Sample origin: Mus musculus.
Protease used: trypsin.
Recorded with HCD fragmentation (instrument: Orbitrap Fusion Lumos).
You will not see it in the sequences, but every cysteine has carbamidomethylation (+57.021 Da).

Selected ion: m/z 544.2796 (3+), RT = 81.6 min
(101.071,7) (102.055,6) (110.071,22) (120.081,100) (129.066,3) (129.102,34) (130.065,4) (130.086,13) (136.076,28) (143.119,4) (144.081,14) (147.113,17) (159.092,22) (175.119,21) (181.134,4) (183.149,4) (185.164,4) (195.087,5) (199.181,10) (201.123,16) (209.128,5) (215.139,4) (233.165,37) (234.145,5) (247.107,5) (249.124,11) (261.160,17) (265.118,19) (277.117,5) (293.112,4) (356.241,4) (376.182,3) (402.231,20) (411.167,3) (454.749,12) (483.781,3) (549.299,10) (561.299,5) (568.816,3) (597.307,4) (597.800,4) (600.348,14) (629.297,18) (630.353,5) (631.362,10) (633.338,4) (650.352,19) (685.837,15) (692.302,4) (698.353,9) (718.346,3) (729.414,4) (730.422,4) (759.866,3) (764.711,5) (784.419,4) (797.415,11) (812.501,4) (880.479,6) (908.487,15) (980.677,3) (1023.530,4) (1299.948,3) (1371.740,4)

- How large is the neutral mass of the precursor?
  The neutral mass is 1629.817 Da, from (m/z − 1.00728) × 3.

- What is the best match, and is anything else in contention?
  LFLSM[+15.9949]DPIHGEISR, probability 99%

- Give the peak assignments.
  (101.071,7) [unknown] (102.055,6) [Imm-E] (110.071,22) [Imm-H] (120.081,100) [Imm-F] (129.066,3) [unknown] (129.102,34) [unknown] (130.065,4) [unknown] (130.086,13) [unknown] (136.076,28) [unknown] (143.119,4) [unknown] (144.081,14) [unknown] (147.113,17) [unknown] (159.092,22) [unknown] (175.119,21) [y1+] (181.134,4) [unknown] (183.149,4) [unknown] (185.164,4) [unknown] (195.087,5) [unknown] (199.181,10) [unknown] (201.123,16) [unknown] (209.128,5) [unknown] (215.139,4) [unknown] (233.165,37) [a2+] (234.145,5) [unknown] (247.107,5) [unknown] (249.124,11) [unknown] (261.160,17) [b2+] (265.118,19) [unknown] (277.117,5) [unknown] (293.112,4) [unknown] (356.241,4) [unknown] (376.182,3) [unknown] (402.231,20) [unknown] (411.167,3) [unknown] (454.749,12) [y8++] (483.781,3) [unknown] (549.299,10) [unknown] (561.299,5) [y5+] (568.816,3) [unknown] (597.307,4) [unknown] (597.800,4) [unknown] (600.348,14) [unknown] (629.297,18) [y11++] (630.353,5) [unknown] (631.362,10) [unknown] (633.338,4) [unknown] (650.352,19) [unknown] (685.837,15) [y12++] (692.302,4) [unknown] (698.353,9) [y6+] (718.346,3) [unknown] (729.414,4) [unknown] (730.422,4) [unknown] (759.866,3) [unknown] (764.711,5) [unknown] (784.419,4) [unknown] (797.415,11) [unknown] (812.501,4) [unknown] (880.479,6) [unknown] (908.487,15) [y8+] (980.677,3) [unknown] (1023.530,4) [y9+] (1299.948,3) [unknown] (1371.740,4) [unknown]
Likely also present: EYFTFPASK (2+), giving y1+ (147.113), y2+ (234.145), b2+ (293.112), y4+ (402.231), y5+ (549.299), y6+ (650.352), y7+ (797.415)